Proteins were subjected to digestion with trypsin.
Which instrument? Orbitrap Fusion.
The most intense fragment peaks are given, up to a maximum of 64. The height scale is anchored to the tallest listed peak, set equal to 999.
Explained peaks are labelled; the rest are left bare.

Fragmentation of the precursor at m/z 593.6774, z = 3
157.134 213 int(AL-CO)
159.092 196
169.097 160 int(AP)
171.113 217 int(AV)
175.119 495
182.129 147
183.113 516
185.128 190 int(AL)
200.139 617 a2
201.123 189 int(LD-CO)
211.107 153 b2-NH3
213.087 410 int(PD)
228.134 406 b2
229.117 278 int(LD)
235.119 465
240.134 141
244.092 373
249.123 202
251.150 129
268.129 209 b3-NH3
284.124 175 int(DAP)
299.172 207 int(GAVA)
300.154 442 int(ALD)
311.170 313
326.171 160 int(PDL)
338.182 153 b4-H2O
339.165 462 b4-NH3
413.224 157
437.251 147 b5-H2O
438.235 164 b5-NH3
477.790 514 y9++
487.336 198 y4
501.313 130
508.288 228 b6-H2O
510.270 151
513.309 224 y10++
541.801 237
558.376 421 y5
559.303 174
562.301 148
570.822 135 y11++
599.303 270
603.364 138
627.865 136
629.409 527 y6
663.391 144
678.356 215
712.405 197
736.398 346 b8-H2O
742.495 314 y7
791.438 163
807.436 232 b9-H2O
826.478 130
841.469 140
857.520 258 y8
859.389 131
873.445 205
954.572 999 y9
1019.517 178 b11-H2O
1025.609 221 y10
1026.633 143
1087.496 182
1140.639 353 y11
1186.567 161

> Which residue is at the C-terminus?
Lysine, K.

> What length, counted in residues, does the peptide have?
The peptide has 18 residues.

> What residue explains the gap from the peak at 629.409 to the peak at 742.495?
They sit 113.086 apart, and that matches leucine or isoleucine (L/I) (residue mass 113.084).

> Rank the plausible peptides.
QVGAVALDAPDLAAALRK
Chance of being right: 0.99
Close rivals: none close
Probably mixed in: GADLPHVLDMEWTHR, charge 3, m/z 592.95; its peaks: 175.119 (y1), 244.092 (b3), 413.224 (y3), 599.303 (y4), 859.389 (y6), 1087.496 (y8), 1186.567 (y9)